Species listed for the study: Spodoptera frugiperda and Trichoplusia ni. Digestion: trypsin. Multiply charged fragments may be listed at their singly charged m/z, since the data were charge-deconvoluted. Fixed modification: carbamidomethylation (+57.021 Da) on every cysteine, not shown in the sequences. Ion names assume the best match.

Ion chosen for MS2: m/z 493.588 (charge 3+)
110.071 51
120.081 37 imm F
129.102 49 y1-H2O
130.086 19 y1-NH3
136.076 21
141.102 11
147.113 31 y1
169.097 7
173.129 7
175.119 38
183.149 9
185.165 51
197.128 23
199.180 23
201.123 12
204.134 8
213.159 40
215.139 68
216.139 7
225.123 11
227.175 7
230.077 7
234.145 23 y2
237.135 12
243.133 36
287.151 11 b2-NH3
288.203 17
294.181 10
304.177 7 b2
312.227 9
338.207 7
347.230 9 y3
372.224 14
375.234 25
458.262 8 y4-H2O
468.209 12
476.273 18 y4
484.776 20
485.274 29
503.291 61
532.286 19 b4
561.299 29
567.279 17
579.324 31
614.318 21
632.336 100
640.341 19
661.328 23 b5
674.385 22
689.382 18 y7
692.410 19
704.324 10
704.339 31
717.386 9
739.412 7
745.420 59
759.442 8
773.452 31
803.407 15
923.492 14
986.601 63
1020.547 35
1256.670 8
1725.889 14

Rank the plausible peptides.
FRVEEEGGVELSK, very high, 99%

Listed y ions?
y1, y2, y3, y4 and y7.

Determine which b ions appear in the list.
b2, b4 and b5.

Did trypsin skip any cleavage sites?
Cleavage was missed after R2, for a total of 1.